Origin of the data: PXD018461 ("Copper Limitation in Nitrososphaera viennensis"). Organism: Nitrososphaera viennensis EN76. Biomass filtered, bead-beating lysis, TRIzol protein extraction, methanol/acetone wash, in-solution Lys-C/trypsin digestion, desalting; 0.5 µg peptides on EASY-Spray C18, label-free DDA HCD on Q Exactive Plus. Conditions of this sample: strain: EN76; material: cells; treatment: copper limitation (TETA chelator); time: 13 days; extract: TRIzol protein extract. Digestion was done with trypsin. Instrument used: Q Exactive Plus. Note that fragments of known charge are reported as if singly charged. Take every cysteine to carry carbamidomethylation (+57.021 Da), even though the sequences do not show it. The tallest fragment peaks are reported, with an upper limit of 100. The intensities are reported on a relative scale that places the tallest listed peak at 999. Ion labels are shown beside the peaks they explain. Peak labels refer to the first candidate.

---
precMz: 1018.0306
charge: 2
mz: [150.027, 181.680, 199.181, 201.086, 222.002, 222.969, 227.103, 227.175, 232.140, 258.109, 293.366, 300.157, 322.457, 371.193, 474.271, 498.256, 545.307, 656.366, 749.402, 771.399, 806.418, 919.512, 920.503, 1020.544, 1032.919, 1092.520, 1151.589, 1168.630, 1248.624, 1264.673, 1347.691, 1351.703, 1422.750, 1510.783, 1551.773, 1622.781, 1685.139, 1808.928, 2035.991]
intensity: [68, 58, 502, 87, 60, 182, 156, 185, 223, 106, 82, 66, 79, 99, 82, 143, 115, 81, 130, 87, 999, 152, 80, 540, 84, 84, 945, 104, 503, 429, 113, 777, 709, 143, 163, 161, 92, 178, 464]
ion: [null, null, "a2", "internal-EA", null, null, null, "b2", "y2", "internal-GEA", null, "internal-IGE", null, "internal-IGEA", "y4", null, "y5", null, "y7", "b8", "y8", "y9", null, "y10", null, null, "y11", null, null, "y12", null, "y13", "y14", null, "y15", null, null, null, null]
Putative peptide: LIGEAEASLMTLGGFAEIGR
Assignment confidence: almost certain, 99%
Runners-up: none found
Chemical formula: C89H147N23O29S | Calculated mass: 2034.0456 Da | Error: +0.5 ppm | Source protein: Transcription termination factor FttA (fttA, A0A060HF22) | Position in protein: 185-204 | Taxon: Nitrososphaera viennensis | Order not shown by the fragments: G3-A5, G14-F15, E17-I18, G19-R20